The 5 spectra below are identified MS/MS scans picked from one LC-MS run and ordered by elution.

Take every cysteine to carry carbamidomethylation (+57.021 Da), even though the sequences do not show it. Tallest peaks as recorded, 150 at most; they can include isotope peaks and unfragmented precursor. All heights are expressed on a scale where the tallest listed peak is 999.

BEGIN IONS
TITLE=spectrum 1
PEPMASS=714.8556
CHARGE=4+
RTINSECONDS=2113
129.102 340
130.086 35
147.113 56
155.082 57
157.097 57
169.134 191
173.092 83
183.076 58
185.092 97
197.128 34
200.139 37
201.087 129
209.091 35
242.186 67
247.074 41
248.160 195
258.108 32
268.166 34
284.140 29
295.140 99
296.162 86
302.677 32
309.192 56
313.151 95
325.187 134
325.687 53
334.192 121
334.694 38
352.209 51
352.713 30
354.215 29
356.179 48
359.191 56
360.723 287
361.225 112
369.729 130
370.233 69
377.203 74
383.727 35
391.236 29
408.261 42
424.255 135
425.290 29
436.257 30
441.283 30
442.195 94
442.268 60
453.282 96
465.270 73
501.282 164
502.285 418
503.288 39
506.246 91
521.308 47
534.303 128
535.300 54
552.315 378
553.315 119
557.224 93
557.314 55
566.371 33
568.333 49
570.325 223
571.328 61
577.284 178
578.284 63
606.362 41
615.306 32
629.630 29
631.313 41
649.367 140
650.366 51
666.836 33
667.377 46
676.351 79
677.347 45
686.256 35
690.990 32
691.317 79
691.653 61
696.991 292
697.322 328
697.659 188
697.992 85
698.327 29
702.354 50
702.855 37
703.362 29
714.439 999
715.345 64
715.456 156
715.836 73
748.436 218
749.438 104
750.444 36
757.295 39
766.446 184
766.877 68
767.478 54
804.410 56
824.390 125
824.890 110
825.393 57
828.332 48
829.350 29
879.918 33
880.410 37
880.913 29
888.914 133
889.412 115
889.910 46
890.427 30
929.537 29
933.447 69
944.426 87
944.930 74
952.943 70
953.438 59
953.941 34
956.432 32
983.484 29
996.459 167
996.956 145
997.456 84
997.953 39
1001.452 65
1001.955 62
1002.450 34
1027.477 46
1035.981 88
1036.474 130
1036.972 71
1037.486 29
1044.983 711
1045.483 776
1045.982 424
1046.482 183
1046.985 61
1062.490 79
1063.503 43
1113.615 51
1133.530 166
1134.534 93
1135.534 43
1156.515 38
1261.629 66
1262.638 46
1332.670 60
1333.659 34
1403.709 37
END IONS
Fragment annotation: 129.10 -> y1-18; 130.09 -> y1-17; 147.11 -> y1; 157.10 -> internal PS-28; 169.13 -> internal PV-28; 173.09 -> a2; 183.08 -> b2-18; 185.09 -> internal PS; 197.13 -> internal PV; 200.14 -> internal AK; 201.09 -> b2; 242.19 -> internal LK; 248.16 -> y2; 258.11 -> internal QE; 295.14 -> internal PSQ-18; 296.16 -> b3-18; 313.15 -> internal PSQ; 325.19 -> b6-18(2+); 325.69 -> b6-18(2+) iso1; 334.19 -> b6(2+); 334.69 -> b6(2+) iso1; 354.22 -> internal KQP; 359.19 -> y3-18; 377.20 -> y3; 383.73 -> b7(2+); 424.26 -> b4-18; 441.28 -> internal ALKQ; 442.20 -> internal PSQE; 442.27 -> b4; 453.28 -> internal KQPV; 506.25 -> y4; 552.32 -> b5-18; 553.32 -> b5-18 iso1; 557.22 -> internal PSQED; 570.33 -> b5; 571.33 -> b5 iso1; 577.28 -> y5; 578.28 -> y5 iso1; 631.31 -> y11(2+); 649.37 -> b6-18; 650.37 -> b6-18 iso1; 666.84 -> y12(2+); 667.38 -> b6; 676.35 -> y6; 696.99 -> y19(3+); 697.32 -> y19(3+) iso1; 697.66 -> y19(3+) iso2; 697.99 -> y19(3+) iso3; 702.35 -> y13(2+); 702.86 -> y13(2+) iso1; 703.36 -> y13(2+) iso2; 748.44 -> b7-18; 749.44 -> b7-18 iso1; 750.44 -> b7-18 iso2; 766.45 -> b7; 766.88 -> y14(2+); 804.41 -> y7; 824.39 -> y15(2+); 824.89 -> y15(2+) iso1; 825.39 -> y15(2+) iso2; 888.91 -> y16(2+); 889.41 -> y16(2+) iso1; 889.91 -> y16(2+) iso2; 933.45 -> y8; 944.43 -> y17-17(2+); 944.93 -> y17-17(2+) iso1; 952.94 -> y17(2+); 953.44 -> y17(2+) iso1; 953.94 -> y17(2+) iso2; 996.46 -> y18(2+); 996.96 -> y18(2+) iso1; 997.46 -> y18(2+) iso2; 997.95 -> y18(2+) iso3; 1035.98 -> y19-18(2+); 1036.47 -> y19-17(2+); 1036.97 -> y19-17(2+) iso1; 1044.98 -> y19(2+); 1045.48 -> y19(2+) iso1; 1045.98 -> y19(2+) iso2; 1046.48 -> y19(2+) iso3; 1062.49 -> y9; 1133.53 -> y10; 1134.53 -> y10 iso1; 1135.53 -> y10 iso2; 1261.63 -> y11; 1262.64 -> y11 iso1; 1332.67 -> y12; 1403.71 -> y13
Likeliest peptide: EALKQPVPSQEDEAAKAEEQVAEETK at M+2
Assignment confidence: 0.99
Modified residues: none

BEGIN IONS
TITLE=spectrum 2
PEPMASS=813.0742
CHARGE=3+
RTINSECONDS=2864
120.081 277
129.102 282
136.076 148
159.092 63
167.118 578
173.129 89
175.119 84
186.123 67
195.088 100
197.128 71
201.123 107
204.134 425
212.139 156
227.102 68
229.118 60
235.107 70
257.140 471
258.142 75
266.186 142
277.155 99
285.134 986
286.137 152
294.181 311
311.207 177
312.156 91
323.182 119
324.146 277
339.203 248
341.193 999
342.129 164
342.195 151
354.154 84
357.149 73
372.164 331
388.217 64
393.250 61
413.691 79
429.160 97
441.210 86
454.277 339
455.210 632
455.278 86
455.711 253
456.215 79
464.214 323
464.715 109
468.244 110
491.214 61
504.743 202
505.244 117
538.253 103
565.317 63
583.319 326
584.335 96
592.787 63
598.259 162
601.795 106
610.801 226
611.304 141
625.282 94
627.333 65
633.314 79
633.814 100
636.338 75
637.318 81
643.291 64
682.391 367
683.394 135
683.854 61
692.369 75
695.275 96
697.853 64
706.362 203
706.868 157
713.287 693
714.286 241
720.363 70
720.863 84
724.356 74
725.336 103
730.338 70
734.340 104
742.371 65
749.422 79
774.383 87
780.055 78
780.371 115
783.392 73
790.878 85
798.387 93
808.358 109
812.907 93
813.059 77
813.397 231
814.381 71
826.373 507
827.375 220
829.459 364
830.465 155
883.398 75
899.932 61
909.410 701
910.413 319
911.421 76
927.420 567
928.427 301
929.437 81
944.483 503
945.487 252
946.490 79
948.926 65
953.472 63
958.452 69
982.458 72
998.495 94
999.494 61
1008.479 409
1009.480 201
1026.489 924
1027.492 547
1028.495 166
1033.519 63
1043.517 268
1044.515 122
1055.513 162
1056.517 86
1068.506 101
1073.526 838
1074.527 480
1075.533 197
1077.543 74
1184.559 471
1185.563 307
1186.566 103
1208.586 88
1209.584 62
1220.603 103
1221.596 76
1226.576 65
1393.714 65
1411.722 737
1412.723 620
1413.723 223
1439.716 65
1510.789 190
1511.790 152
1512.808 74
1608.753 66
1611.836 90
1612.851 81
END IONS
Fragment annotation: 120.08 -> immonium F; 129.10 -> y1-18; 173.13 -> internal TV-28; 186.12 -> y2-18; 195.09 -> internal HG; 201.12 -> internal TV; 204.13 -> y2; 227.10 -> internal PE; 229.12 -> internal DL; 235.11 -> internal FS; 257.14 -> a2; 258.14 -> a2 iso1; 285.13 -> b2; 286.14 -> b2 iso1; 323.18 -> y3-18; 339.20 -> internal KVQ(-nh3); 341.19 -> y3; 342.13 -> internal PED; 342.20 -> y3 iso1; 354.15 -> b3-18; 357.15 -> b6(2+); 372.16 -> b3; 413.69 -> b7(2+); 429.16 -> internal SPED; 454.28 -> y4; 455.21 -> b8-18(2+); 455.28 -> y4 iso1; 455.71 -> b8-18(2+) iso1; 456.22 -> b8-18(2+) iso2; 464.21 -> b8(2+); 464.72 -> b8(2+) iso1; 468.24 -> internal KVQ(-nh3)E; 491.21 -> internal EDFV; 504.74 -> b9-18(2+); 505.24 -> b9-18(2+) iso1; 583.32 -> y5; 592.79 -> y10(2+); 598.26 -> b5; 627.33 -> b11(2+); 633.31 -> y11-18(2+); 633.81 -> y11-18(2+) iso1; 682.39 -> y6; 683.39 -> y6 iso1; 695.28 -> b6-18; 697.85 -> y12-17(2+); 706.36 -> y12(2+); 706.87 -> y12(2+) iso1; 713.29 -> b6; 714.29 -> b6 iso1; 808.36 -> b7-18; 826.37 -> b7; 827.38 -> b7 iso1; 829.46 -> y7; 830.47 -> y7 iso1; 909.41 -> b8-18; 910.41 -> b8-18 iso1; 911.42 -> b8-18 iso2; 927.42 -> b8; 928.43 -> b8 iso1; 929.44 -> b8 iso2; 944.48 -> y8; 945.49 -> y8 iso1; 946.49 -> y8 iso2; 998.50 -> a9; 999.49 -> a9 iso1; 1008.48 -> b9-18; 1009.48 -> b9-18 iso1; 1026.49 -> b9; 1027.49 -> b9 iso1; 1028.50 -> b9 iso2; 1033.52 -> y18(2+); 1055.51 -> y9-18; 1056.52 -> y9-18 iso1; 1073.53 -> y9; 1074.53 -> y9 iso1; 1075.53 -> y9 iso2; 1184.56 -> y10; 1185.56 -> y10 iso1; 1186.57 -> y10 iso2; 1393.71 -> y12-18; 1411.72 -> y12; 1412.72 -> y12 iso1; 1413.72 -> y12 iso2; 1510.79 -> y13; 1511.79 -> y13 iso1; 1608.75 -> b14; 1611.84 -> y14; 1612.85 -> y14 iso1
Likeliest peptide: HFSPEDLTVKVQ(-nh3)EDFVEIHGK
Assignment confidence: 0.90
Modified residues: ammonia loss on Q12
Precursor mass error: +1.9 ppm

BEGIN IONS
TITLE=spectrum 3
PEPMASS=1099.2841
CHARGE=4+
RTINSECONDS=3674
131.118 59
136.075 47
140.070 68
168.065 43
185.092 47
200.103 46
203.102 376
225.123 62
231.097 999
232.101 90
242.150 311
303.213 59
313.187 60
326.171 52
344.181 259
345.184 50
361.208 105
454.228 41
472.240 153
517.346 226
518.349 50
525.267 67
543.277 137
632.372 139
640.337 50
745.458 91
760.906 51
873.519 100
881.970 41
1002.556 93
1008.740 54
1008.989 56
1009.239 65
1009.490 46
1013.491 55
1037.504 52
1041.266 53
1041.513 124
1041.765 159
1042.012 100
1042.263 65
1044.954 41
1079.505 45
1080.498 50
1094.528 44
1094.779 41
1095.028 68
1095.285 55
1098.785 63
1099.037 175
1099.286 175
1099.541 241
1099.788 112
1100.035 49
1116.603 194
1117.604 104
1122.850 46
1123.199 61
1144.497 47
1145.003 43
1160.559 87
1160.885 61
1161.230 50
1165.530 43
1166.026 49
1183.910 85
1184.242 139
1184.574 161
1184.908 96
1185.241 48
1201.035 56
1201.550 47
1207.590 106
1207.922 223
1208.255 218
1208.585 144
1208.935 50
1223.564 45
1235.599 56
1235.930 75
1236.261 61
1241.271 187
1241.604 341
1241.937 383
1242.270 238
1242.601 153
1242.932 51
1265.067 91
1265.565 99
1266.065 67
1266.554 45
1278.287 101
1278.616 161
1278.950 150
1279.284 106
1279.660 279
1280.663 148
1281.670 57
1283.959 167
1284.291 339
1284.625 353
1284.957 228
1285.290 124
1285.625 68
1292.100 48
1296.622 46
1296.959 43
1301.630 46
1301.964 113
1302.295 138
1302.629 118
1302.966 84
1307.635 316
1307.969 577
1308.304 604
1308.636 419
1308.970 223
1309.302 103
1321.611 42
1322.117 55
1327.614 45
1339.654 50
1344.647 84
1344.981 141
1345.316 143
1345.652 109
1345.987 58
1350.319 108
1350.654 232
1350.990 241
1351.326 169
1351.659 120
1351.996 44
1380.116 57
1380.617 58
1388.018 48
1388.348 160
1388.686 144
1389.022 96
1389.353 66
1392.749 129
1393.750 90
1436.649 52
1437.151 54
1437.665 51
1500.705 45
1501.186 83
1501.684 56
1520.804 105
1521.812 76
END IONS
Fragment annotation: 136.08 -> immonium Y; 200.10 -> internal QA; 203.10 -> a2; 231.10 -> b2; 232.10 -> b2 iso1; 242.15 -> internal LQ; 303.21 -> y2; 313.19 -> internal LQA; 326.17 -> b3-18; 344.18 -> b3; 345.18 -> b3 iso1; 454.23 -> b4-18; 472.24 -> b4; 517.35 -> y4; 518.35 -> y4 iso1; 525.27 -> b5-18; 543.28 -> b5; 632.37 -> y5; 640.34 -> y10(2+); 745.46 -> y6; 760.91 -> y12(2+); 873.52 -> y7; 881.97 -> y14(2+); 1002.56 -> y8; 1041.27 -> y35(4+); 1041.51 -> y35(4+) iso1; 1041.77 -> y35(4+) iso2; 1042.01 -> y35(4+) iso3; 1079.51 -> y26(3+); 1094.53 -> parent-17(4+); 1094.78 -> parent-17(4+) iso1; 1095.03 -> parent-17(4+) iso2; 1095.29 -> parent-17(4+) iso3; 1098.79 -> parent(4+); 1099.04 -> parent(4+) iso1; 1099.29 -> parent(4+) iso2; 1099.54 -> parent(4+) iso3; 1116.60 -> y9; 1117.60 -> y9 iso1; 1183.91 -> y29(3+); 1184.24 -> y29(3+) iso1; 1184.57 -> y29(3+) iso2; 1184.91 -> y29(3+) iso3; 1207.59 -> y30(3+); 1207.92 -> y30(3+) iso1; 1208.26 -> y30(3+) iso2; 1208.59 -> y30(3+) iso3; 1241.27 -> y31(3+); 1241.60 -> y31(3+) iso1; 1241.94 -> y31(3+) iso2; 1242.27 -> y31(3+) iso3; 1279.66 -> y10; 1280.66 -> y10 iso1; 1281.67 -> y10 iso2; 1283.96 -> y32(3+); 1284.29 -> y32(3+) iso1; 1284.63 -> y32(3+) iso2; 1284.96 -> y32(3+) iso3; 1307.64 -> y33(3+); 1307.97 -> y33(3+) iso1; 1308.30 -> y33(3+) iso2; 1308.64 -> y33(3+) iso3; 1350.32 -> y34(3+); 1350.65 -> y34(3+) iso1; 1350.99 -> y34(3+) iso2; 1351.33 -> y34(3+) iso3; 1380.12 -> b24(2+); 1380.62 -> b24(2+) iso1; 1388.02 -> y35(3+); 1388.35 -> y35(3+) iso1; 1388.69 -> y35(3+) iso2; 1389.02 -> y35(3+) iso3; 1392.75 -> y11; 1393.75 -> y11 iso1; 1436.65 -> b25(2+); 1437.15 -> b25(2+) iso1; 1437.67 -> b25(2+) iso2; 1500.71 -> b26(2+); 1520.80 -> y12; 1521.81 -> y12 iso1
Likeliest peptide: TELQAQTAALEQAIRDAHECYDDEIQLYNEQIDTLRK at M+2
Assignment confidence: 0.99
Modified residues: only the fixed ones

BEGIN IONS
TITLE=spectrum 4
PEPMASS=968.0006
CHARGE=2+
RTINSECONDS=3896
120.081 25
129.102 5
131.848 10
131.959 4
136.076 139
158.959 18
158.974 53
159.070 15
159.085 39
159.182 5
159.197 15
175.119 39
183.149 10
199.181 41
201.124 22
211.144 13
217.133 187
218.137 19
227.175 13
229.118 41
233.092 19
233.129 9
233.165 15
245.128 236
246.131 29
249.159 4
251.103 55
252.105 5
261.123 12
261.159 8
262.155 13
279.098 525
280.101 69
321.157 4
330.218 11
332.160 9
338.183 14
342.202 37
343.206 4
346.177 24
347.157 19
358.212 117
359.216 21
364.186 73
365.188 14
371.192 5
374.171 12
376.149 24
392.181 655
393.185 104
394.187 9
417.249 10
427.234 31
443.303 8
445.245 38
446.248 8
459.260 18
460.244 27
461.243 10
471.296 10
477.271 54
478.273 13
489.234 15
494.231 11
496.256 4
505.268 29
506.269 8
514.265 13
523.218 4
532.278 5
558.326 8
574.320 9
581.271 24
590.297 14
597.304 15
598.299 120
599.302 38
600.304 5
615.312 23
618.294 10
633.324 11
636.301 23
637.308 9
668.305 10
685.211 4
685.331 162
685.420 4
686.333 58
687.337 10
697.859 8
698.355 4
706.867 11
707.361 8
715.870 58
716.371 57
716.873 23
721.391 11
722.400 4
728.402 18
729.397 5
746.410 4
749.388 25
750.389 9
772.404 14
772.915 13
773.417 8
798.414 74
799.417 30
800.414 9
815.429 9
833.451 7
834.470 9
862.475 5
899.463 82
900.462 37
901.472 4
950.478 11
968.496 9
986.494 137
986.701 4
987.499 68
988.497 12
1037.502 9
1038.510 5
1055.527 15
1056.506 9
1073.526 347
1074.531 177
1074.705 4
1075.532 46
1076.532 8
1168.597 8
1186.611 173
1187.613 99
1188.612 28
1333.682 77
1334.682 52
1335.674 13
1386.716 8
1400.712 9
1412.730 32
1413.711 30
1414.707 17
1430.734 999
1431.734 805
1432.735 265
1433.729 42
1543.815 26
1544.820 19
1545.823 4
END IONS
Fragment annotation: 120.08 -> immonium F; 136.08 -> immonium Y; 175.12 -> y1; 183.15 -> internal LP-28; 199.18 -> internal LL-28; 201.12 -> internal LS; 211.14 -> internal LP; 217.13 -> internal PF-28; 218.14 -> internal PF-28 iso1; 227.18 -> internal LL; 229.12 -> internal DL; 233.13 -> internal PY-28; 233.17 -> internal FL-28; 245.13 -> internal PF; 246.13 -> internal PF iso1; 251.10 -> a2; 252.11 -> a2 iso1; 261.12 -> internal PY; 261.16 -> internal FL; 279.10 -> b2; 280.10 -> b2 iso1; 321.16 -> y2-17; 338.18 -> y2; 342.20 -> internal DLL; 343.21 -> internal DLL iso1; 358.21 -> internal LPF; 359.22 -> internal LPF iso1; 364.19 -> a3; 365.19 -> a3 iso1; 374.17 -> b3-18; 392.18 -> b3; 393.19 -> b3 iso1; 394.19 -> b3 iso2; 445.25 -> internal PFLS; 446.25 -> internal PFLS iso1; 461.24 -> internal ISPY; 471.30 -> internal LLPF; 477.27 -> a4; 478.27 -> a4 iso1; 505.27 -> b4; 506.27 -> b4 iso1; 532.28 -> internal PFLSS; 581.27 -> y4-17; 598.30 -> y4; 599.30 -> y4 iso1; 600.30 -> y4 iso2; 633.32 -> internal PFLSST; 668.31 -> y5-17; 685.33 -> y5; 686.33 -> y5 iso1; 687.34 -> y5 iso2; 706.87 -> y12-18(2+); 715.87 -> y12(2+); 716.37 -> y12(2+) iso1; 716.87 -> y12(2+) iso2; 721.39 -> a6; 722.40 -> a6 iso1; 749.39 -> b6; 750.39 -> b6 iso1; 798.41 -> y6; 799.42 -> y6 iso1; 800.41 -> y6 iso2; 862.48 -> b7; 899.46 -> y7; 900.46 -> y7 iso1; 901.47 -> y7 iso2; 986.49 -> y8; 987.50 -> y8 iso1; 988.50 -> y8 iso2; 1056.51 -> y9-17; 1073.53 -> y9; 1074.53 -> y9 iso1; 1075.53 -> y9 iso2; 1076.53 -> y9 iso3; 1168.60 -> y10-18; 1186.61 -> y10; 1187.61 -> y10 iso1; 1188.61 -> y10 iso2; 1333.68 -> y11; 1334.68 -> y11 iso1; 1335.67 -> y11 iso2; 1412.73 -> y12-18; 1413.71 -> y12-17; 1414.71 -> y12-17 iso1; 1430.73 -> y12; 1431.73 -> y12 iso1; 1432.74 -> y12 iso2; 1433.73 -> y12 iso3; 1543.82 -> y13; 1544.82 -> y13 iso1; 1545.82 -> y13 iso2
Likeliest peptide: YDLLPFLSSTISPYYR
Assignment confidence: 0.99
Modified residues: none
Precursor mass error: +2.1 ppm

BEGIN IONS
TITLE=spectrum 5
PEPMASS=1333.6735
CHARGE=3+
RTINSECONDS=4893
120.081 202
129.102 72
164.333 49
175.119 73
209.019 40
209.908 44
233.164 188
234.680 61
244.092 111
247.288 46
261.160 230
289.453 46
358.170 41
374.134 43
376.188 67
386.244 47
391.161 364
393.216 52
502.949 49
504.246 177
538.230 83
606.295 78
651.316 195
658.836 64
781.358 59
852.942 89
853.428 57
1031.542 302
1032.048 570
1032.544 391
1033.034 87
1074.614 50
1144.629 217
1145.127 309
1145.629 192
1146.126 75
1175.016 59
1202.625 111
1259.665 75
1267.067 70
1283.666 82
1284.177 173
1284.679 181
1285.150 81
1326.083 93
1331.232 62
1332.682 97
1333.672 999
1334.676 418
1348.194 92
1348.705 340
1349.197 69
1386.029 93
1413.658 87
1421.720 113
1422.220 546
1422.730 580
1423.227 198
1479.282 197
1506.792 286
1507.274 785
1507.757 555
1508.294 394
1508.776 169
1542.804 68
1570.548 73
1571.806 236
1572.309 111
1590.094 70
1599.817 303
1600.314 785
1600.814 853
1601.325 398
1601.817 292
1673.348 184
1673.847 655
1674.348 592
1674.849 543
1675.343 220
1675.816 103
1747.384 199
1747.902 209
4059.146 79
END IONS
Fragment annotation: 120.08 -> immonium F; 175.12 -> y1; 233.16 -> a2; 244.09 -> internal GEG; 261.16 -> b2; 376.19 -> b3; 391.16 -> internal FDQ; 504.25 -> b4; 538.23 -> internal FDQF; 651.32 -> b5; 658.84 -> y10(2+); 781.36 -> b6-17; 852.94 -> y14(2+); 1031.54 -> y17(2+); 1032.05 -> y17(2+) iso1; 1032.54 -> y17(2+) iso2; 1144.63 -> y19(2+); 1145.13 -> y19(2+) iso1; 1145.63 -> y19(2+) iso2; 1146.13 -> y19(2+) iso3; 1283.67 -> y21(2+); 1284.18 -> y21(2+) iso1; 1284.68 -> y21(2+) iso2; 1348.19 -> y22(2+); 1348.71 -> y22(2+) iso1; 1349.20 -> y22(2+) iso2; 1421.72 -> y23(2+); 1422.22 -> y23(2+) iso1; 1422.73 -> y23(2+) iso2; 1423.23 -> y23(2+) iso3; 1506.79 -> y25(2+); 1599.82 -> y27(2+); 1600.31 -> y27(2+) iso1; 1600.81 -> y27(2+) iso2; 1601.33 -> y27(2+) iso3; 1673.35 -> y28(2+); 1673.85 -> y28(2+) iso1; 1674.35 -> y28(2+) iso2; 1674.85 -> y28(2+) iso3
Likeliest peptide: LFDQFFGEGLFEYDLLPFLSSTISPYYRQSLFR at M+3
Assignment confidence: 0.85
Alternative assignments: other (0.15)
Modified residues: none

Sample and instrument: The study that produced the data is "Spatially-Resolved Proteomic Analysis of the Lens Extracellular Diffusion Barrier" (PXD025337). Species: Bos taurus. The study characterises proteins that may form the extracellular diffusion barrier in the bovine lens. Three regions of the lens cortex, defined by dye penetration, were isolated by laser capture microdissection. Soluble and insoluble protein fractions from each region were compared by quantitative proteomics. Recorded for this sample: material: lens cortex (laser capture microdissected). For digestion, trypsin was used. Mass spectrometer: Q Exactive Plus. Fragmentation method: HCD.